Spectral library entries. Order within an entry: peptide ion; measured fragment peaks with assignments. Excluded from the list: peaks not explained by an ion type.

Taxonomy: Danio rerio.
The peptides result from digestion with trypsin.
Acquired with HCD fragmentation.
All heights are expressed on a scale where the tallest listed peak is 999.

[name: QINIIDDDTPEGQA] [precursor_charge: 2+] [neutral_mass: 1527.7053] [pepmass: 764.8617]
n,mass/charge,relative abundance,assignment
1,186.088,552,int(GQ)
2,199.108,424,int(TP)
3,200.103,271,y2-H2O+
4,200.140,168,int(IN-CO)
5,201.088,444,y2-NH3+
6,214.156,330,a2+
7,218.114,171,y2+
8,224.140,72,b2-H2O+
9,225.124,105,b2-NH3+
10,227.103,999,int(PE)
11,228.135,240,int(IN)
12,242.151,291,b2+
13,258.109,313,y3-NH3+
14,275.136,180,y3+
15,284.125,347,int(PEG)
16,297.120,109,int(EGQ-H2O)
17,315.130,69,int(EGQ)
18,338.183,216,b3-H2O+
19,339.167,557,b3-NH3+
20,341.219,207,int(INI)
21,356.194,555,b3+
22,412.184,711,int(PEGQ)
23,441.283,155,a4+
24,447.136,157,int(DDDT)
25,451.268,216,b4-H2O+
26,452.251,421,b4-NH3+
27,459.176,63,int(IDDD)
28,469.278,541,b4+
29,483.221,112,y5-H2O+
30,484.204,237,y5-NH3+
31,501.232,908,y5+
32,564.352,90,b5-H2O+
33,565.336,131,b5-NH3+
34,582.362,144,b5+
35,602.279,76,y6+
36,679.378,75,b6-H2O+
37,697.389,64,b6+
38,794.404,68,b7-H2O+
39,909.433,158,b8-H2O+
40,927.446,105,b8+
41,1010.482,222,b9-H2O+
42,1028.492,209,b9+
Probability: 0.99